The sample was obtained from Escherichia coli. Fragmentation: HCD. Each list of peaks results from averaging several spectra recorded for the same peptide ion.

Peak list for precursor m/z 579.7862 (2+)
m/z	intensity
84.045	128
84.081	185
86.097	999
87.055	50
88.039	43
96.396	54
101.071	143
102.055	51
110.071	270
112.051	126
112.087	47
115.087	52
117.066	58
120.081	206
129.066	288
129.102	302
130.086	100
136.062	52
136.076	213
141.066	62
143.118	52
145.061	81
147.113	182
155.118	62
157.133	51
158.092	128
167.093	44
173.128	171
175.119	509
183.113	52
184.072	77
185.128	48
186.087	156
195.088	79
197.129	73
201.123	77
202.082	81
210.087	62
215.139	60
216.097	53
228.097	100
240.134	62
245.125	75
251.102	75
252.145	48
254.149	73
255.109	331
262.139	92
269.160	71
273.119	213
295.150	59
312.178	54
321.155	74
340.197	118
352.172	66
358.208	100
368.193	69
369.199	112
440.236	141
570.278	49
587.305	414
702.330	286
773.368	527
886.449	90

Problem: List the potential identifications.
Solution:
#1 AGGSIADFAGHR: firm, 99%

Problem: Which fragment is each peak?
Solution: 86.097 = imm(L/I) | 88.039 = imm(D) | 101.071 = a2 | 110.071 = imm(H) | 112.087 = imm(R-17) | 117.066 = internal GS-28 | 120.081 = imm(F) | 129.066 = b2 | 145.061 = internal GS | 157.133 = internal IA-28 | 158.092 = a3 | 167.093 = internal GH-28 | 173.128 = internal SI-28 | 175.119 = y1 | 183.113 = internal SI-18 | 184.072 = internal GGS-18 | 185.128 = internal IA | 186.087 = b3 | 195.088 = internal GH | 201.123 = internal SI | 202.082 = internal GGS | 245.125 = a4 | 255.109 = b4-18 | 273.119 = b4 | 295.150 = y2-17 | 312.178 = y2 | 352.172 = y3-17 | 368.193 = b5-18 | 369.199 = y3 | 440.236 = y4 | 570.278 = y5-17 | 587.305 = y5 | 702.330 = y6 | 773.368 = y7 | 886.449 = y8

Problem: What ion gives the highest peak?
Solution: It is imm(L/I) at m/z 86.097: the immonium ion of leucine or isoleucine.

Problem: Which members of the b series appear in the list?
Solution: b2, b3 and b4.

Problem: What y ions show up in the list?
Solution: y1, y2, y3, y4, y5, y6, y7 and y8.

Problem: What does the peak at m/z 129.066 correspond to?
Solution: The m/z 129.066 peak is b2, meaning the first 2 residues (AG), charge 1+.